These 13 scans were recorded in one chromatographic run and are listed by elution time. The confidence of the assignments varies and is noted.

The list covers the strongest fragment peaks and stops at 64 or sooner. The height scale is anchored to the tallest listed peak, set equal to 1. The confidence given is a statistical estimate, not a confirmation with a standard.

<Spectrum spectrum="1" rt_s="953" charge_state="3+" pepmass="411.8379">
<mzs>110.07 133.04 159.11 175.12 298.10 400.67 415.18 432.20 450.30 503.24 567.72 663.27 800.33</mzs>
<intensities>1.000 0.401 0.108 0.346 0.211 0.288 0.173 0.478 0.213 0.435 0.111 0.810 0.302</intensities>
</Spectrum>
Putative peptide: VSSC[Carbamidomethyl]HC[Carbamidomethyl]APC[Carbamidomethyl]R - 99%
Chemical formula: C46H76N18O16S3 | Precursor error: +5.7 ppm | Precursor neutral mass: 1232.492 Da
Peak labels: 110.07 immonium H; 663.27 y5; 432.20 y3; 503.24 y4; 133.04 immonium C(cam); 175.12 y1; 800.33 y6; 400.67 y6^2; 298.10 internal-C[Carbamidomethyl]H; 415.18 y3-NH3; 567.72 y9^2; 159.11 a2

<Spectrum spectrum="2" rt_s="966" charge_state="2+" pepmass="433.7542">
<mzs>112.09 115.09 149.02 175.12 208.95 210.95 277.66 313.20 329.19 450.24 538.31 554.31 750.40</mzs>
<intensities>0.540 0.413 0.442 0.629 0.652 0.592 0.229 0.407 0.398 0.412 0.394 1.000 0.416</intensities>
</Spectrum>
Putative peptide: VGRPQPGR - 55%; else something unlisted - 45%
Precursor neutral mass: 865.494 Da
Peak labels: 554.31 y5; 175.12 y1; 112.09 immonium R-NH3; 750.40 y7-NH3; 313.20 b3; 329.19 y3; 538.31 b5; 277.66 y5^2

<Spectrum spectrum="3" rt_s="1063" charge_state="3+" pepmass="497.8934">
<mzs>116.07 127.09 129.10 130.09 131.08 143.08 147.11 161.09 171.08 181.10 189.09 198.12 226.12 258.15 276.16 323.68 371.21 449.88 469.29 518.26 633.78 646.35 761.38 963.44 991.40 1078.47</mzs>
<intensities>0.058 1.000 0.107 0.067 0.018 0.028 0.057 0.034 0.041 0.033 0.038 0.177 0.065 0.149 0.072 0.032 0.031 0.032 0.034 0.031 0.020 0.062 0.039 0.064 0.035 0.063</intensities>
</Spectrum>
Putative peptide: EKPYKC[Carbamidomethyl]SYC[Carbamidomethyl]EK - 90%
Chemical formula: C64H98N16O21S2 | Precursor error: +3.3 ppm | Precursor neutral mass: 1490.658 Da
Peak labels: 258.15 b2; 129.10 y1-H2O; 276.16 y2; 130.09 y1-NH3; 646.35 b5; 147.11 y1; 323.68 b5^2; 518.26 b4

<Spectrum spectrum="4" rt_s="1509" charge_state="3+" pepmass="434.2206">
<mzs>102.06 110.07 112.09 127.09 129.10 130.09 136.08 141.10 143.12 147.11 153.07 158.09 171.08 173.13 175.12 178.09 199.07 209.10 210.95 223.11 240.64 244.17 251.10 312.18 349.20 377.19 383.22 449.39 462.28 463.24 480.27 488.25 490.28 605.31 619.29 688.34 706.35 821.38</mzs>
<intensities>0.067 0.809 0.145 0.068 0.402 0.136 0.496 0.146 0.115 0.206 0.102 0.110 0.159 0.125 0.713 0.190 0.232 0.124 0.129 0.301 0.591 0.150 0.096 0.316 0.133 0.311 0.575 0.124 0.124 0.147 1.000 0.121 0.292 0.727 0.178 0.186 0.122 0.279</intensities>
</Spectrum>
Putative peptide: [Carbamidomethyl]-RYIDTDPAHR - 65%; else something unlisted - 35%
Precursor neutral mass: 1299.640 Da
Peak labels: 480.27 y4; 110.07 immonium H; 605.31 b4; 175.12 y1; 240.64 y4^2; 383.22 y3; 136.08 immonium Y; 312.18 y2; 377.19 b2; 490.28 b3; 821.38 b6; 688.34 b5-H2O; 463.24 y4-NH3; 112.09 immonium R-NH3; 349.20 a2; 462.28 a3; 209.10 internal-AH; 706.35 b5; 158.09 y1-NH3

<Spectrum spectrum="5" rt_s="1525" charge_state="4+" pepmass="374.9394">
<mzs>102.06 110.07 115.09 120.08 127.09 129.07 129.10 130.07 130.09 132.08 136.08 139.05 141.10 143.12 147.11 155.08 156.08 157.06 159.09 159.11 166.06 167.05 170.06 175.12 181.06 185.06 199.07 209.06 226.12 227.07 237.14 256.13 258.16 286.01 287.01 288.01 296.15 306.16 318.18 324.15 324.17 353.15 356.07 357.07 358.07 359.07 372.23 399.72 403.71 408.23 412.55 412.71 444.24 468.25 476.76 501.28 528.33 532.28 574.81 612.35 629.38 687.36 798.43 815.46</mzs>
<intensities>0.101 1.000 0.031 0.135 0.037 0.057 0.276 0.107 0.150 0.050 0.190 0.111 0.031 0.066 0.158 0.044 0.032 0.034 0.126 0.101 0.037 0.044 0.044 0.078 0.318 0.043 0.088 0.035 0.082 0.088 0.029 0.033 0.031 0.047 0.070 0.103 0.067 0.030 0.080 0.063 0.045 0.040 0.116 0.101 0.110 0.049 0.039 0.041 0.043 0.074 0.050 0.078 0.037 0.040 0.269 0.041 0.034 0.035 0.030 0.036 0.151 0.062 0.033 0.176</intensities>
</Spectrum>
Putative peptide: EDNSVHWTRPQK - 99%
Chemical formula: C64H97N21O21 | Precursor error: +7.8 ppm | Precursor neutral mass: 1495.728 Da
Peak labels: 110.07 immonium H; 129.10 y1-H2O; 476.76 y7^2; 815.46 y6; 147.11 y1; 629.38 y5; 130.09 y1-NH3; 159.09 immonium W; 102.06 a1; 227.07 b2-H2O; 226.12 internal-PQ; 318.18 y7^3; 408.23 y6^2; 296.15 internal-HW-CO; 324.15 internal-HW; 324.17 internal-SVH; 399.72 y6-NH3^2; 468.25 y7-NH3^2; 372.23 y3; 444.24 internal-WTR; 612.35 y5-NH3; 528.33 y4; 798.43 y6-NH3; 258.16 internal-TR; 306.16 internal-SVH-H2O; 237.14 internal-VH

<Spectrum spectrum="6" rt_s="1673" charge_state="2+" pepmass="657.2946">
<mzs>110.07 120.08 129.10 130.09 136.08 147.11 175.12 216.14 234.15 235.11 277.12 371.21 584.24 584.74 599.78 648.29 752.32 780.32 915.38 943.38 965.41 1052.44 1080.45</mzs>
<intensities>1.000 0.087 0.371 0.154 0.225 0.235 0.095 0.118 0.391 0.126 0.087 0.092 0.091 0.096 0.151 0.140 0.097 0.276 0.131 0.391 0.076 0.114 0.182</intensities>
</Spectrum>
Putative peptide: DGGGASLAEYHSK with a sodium ion in place of a proton (+21.982 Da) (unlocalised) - 40%; else something unlisted - 60%
Precursor neutral mass: 1312.575 Da
Peak labels: 110.07 immonium H; 234.15 y2; 943.38 b10; 129.10 y1-H2O; 780.32 b9; 147.11 y1; 136.08 immonium Y; 1080.45 b11; 130.09 y1-NH3; 648.29 parent-H2O^2; 915.38 a10; 216.14 y2-H2O; 752.32 a9; 584.74 b12^2 M+1; 371.21 y3; 584.24 b12^2

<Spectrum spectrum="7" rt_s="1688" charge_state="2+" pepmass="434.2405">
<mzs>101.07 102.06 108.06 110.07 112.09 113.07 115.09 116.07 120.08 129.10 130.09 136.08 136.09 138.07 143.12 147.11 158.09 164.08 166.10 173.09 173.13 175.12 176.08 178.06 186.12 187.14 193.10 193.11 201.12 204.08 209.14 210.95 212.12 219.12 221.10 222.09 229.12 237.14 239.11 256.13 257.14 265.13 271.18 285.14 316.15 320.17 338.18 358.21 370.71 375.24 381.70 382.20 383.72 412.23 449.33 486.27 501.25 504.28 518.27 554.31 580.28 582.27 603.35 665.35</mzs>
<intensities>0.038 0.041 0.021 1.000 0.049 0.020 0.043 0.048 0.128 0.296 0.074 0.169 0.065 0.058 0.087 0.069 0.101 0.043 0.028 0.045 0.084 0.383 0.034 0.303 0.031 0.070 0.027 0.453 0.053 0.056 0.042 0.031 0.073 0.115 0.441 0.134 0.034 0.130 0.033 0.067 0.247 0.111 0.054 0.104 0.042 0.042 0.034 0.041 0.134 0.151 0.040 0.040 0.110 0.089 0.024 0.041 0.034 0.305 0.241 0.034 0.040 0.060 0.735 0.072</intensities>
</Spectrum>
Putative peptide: [Delta:H(2)C(2)]-THVESLR - 90%
Precursor error: +6.3 ppm | Precursor neutral mass: 866.466 Da
Peak labels: 110.07 immonium H; 603.35 y5; 175.12 y1; 504.28 y4; 375.24 y3; 370.71 y6^2; 237.14 a2; 265.13 b2; 158.09 y1-NH3; 173.13 internal-SL-CO; 271.18 y2-NH3; 201.12 internal-SL; 112.09 immonium R-NH3; 316.15 internal-VES; 358.21 y3-NH3; 102.06 immonium E; 486.27 y4-H2O; 580.28 b5; 229.12 internal-VE

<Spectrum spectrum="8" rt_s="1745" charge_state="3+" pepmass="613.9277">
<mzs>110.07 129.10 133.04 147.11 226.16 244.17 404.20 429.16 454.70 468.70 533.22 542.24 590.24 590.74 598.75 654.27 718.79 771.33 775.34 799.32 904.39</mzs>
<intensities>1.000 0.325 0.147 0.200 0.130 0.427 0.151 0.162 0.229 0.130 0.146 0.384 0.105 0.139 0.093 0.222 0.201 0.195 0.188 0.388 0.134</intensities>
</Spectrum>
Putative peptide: C[Pyro-carbamidomethyl]ERLPC[Carbamidomethyl]HENQEC[Carbamidomethyl]PK - 70%; else something unlisted - 30%
Precursor neutral mass: 1838.761 Da
Peak labels: 110.07 immonium H; 244.17 y2; 799.32 b6; 542.24 b4; 129.10 y1-H2O; 654.27 b10^2; 718.79 b11^2; 147.11 y1; 771.33 a6; 775.34 y6; 429.16 b3; 404.20 y3; 133.04 immonium C(cam); 533.22 b8^2; 590.74 b9^2 M+1; 904.39 y7; 468.70 b7^2; 226.16 y2-H2O; 590.24 b9^2

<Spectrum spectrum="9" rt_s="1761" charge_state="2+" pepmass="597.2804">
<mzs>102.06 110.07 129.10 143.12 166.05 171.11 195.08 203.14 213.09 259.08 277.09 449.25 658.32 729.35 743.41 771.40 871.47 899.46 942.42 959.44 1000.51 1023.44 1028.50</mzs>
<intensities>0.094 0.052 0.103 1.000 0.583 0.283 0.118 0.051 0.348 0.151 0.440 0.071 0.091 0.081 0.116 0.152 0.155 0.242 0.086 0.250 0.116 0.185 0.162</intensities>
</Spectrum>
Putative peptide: AVSDRELQEM[Oxidation] - 99%
Chemical formula: C47H80N14O20S | Precursor error: +5.7 ppm | Precursor neutral mass: 1192.546 Da
Peak labels: 143.12 a2; 166.05 y1; 277.09 y2-H2O; 171.11 b2; 959.44 y8-CH4SO; 899.46 b8; 1023.44 y8; 1028.50 b9; 871.47 a8; 771.40 b7; 1000.51 a9; 743.41 a7; 102.06 immonium E; 658.32 b6

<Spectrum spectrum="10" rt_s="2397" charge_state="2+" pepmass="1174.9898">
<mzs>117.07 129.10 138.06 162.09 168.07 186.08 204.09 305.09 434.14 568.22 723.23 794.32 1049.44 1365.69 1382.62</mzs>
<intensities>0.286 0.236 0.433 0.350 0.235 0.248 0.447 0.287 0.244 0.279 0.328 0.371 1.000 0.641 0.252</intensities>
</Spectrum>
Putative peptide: [Carbamidomethyl]-SC[Carbamidomethyl]ESDSPFPVHPGTPEC[Carbamidomethyl]C[Carbamidomethyl]TK - 40%; else something unlisted - 60%
Precursor neutral mass: 2347.965 Da
Peak labels: 1049.44 y9; 794.32 y6; 723.23 b6; 305.09 b2; 117.07 a1; 568.22 y4; 1382.62 y12; 434.14 b3; 129.10 y1-H2O

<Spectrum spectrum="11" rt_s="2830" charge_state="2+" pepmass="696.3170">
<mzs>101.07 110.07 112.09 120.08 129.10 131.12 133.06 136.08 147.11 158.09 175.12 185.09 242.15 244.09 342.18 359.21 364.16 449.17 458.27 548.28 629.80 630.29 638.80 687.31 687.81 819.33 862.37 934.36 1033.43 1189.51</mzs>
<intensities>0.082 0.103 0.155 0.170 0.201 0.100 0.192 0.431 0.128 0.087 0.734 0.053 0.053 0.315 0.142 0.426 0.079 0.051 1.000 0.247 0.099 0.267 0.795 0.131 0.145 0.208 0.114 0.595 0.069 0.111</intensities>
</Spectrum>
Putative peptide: DQYYNIDVPSR + a sodium ion in place of a proton (+21.982 Da) (site open) - 85%; else something unlisted - 15%
Precursor neutral mass: 1390.619 Da
Peak labels: 458.27 y4; 638.80 y10^2; 175.12 y1; 934.36 b7; 136.08 immonium Y; 359.21 y3; 244.09 b2; 630.29 y10-NH3^2; 112.09 immonium R-NH3; 687.81 parent-NH3^2; 342.18 y3-NH3; 687.31 parent-H2O^2; 629.80 y10-H2O^2; 158.09 y1-NH3; 101.07 immonium Q; 1033.43 b8; 185.09 internal-PS

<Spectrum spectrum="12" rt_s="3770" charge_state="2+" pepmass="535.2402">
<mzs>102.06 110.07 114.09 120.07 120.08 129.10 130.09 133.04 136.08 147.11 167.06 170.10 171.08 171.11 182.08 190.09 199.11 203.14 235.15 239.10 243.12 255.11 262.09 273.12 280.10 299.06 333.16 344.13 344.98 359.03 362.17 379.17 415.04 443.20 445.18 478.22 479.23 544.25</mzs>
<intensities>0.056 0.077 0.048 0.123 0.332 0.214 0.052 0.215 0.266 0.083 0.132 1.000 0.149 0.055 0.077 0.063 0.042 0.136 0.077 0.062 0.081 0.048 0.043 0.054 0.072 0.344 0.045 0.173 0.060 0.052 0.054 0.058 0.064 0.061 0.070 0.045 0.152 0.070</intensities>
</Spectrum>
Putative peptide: TPMDVFVC[Carbamidomethyl]T - 90%
Chemical formula: C46H72N10O15S2 | Precursor error: +3.6 ppm | Precursor neutral mass: 1068.466 Da
Peak labels: 120.08 immonium F; 133.04 immonium C(cam); 120.07 y1; 280.10 y2; 445.18 b4; 544.25 b5; 379.17 y3; 102.06 y1-H2O; 171.11 a2; 262.09 y2-H2O; 199.11 b2

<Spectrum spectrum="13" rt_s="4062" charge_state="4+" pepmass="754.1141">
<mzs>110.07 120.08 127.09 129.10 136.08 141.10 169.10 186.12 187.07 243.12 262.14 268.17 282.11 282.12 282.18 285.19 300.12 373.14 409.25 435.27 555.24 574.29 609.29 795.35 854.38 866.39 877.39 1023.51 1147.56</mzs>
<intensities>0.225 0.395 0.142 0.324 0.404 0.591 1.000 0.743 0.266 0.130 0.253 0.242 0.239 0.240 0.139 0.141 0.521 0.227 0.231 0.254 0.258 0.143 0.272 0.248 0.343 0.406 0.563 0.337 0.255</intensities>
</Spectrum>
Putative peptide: SH[Carbamidomethyl]C[Carbamidomethyl]IAEVKEDDLPSDLPALAADFAEDK - 35%; else [Carbamidomethyl]-SHC[Carbamidomethyl]IAEVKEDDLPSDLPALAADFAEDK - 5%; else something unlisted - 60%
Precursor neutral mass: 3012.427 Da
Peak labels (best match): 877.39 b15^2; 300.12 internal-PSD; 866.39 y8; 120.08 immonium F; 854.38 b7; 129.10 y1-H2O; 609.29 y5; 555.24 b4; 1147.56 y11; 262.14 y2; 795.35 y7; 282.12 b2; 282.11 internal-PSD-H2O; 110.07 immonium H; 574.29 y11^2; 282.18 internal-LPA

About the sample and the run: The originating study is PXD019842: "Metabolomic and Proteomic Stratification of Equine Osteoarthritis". Organism(s): Equus caballus. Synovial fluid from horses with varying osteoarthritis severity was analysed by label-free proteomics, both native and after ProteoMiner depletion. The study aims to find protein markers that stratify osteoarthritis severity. Digest: trypsin. Source instrument: Q Exactive.